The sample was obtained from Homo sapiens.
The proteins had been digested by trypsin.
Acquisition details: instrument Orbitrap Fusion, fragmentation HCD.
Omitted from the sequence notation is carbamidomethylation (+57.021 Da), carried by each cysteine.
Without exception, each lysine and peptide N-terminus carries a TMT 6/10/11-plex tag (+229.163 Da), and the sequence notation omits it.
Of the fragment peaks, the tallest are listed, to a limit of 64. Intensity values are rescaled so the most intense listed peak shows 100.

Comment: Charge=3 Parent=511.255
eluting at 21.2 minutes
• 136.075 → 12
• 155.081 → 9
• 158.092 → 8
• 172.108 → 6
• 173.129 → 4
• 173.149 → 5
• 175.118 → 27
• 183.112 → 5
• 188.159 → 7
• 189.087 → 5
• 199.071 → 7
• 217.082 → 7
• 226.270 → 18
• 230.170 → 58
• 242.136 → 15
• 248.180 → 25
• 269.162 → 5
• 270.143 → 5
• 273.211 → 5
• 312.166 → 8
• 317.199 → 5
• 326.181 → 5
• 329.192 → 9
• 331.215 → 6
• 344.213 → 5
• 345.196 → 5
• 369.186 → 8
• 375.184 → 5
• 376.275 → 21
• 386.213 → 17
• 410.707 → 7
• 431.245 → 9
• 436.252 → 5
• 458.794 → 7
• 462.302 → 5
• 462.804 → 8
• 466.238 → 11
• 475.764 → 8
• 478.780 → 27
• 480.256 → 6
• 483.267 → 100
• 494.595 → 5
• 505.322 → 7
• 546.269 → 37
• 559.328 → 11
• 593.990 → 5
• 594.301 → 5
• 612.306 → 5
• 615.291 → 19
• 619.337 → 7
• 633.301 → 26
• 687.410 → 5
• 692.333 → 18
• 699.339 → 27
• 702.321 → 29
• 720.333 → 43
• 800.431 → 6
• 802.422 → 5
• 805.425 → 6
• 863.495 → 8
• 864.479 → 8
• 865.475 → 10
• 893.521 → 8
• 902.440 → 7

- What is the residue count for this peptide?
  14 amino acid residues.

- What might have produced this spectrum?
  GGSDSSLSEPGPGR 99%

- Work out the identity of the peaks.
  y5	483.267
whole tag	230.170
b6	720.333
b4	546.269
b6-H2O	702.321
y1	175.118
y7	699.339
b5	633.301
b5-H2O	615.291
a6	692.333
y4	386.213
y5++	242.136
y5-NH3	466.238
y3	329.192
b3	431.245
int PG	155.081
y1-NH3	158.092
y4-NH3	369.186
y3-NH3	312.166
int SE-H2O	199.071
int SE	217.082
b8-H2O	902.440
y6	612.306
y6-H2O	594.301
int SE-CO	189.087
int SSLS	375.184
b2	344.213

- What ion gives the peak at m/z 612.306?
  m/z 612.306 is y6: the last 6 residues (EPGPGR), charge 1+.

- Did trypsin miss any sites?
  Missed cleavages: none.

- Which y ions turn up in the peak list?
  y1, y3, y4, y5, y6 and y7.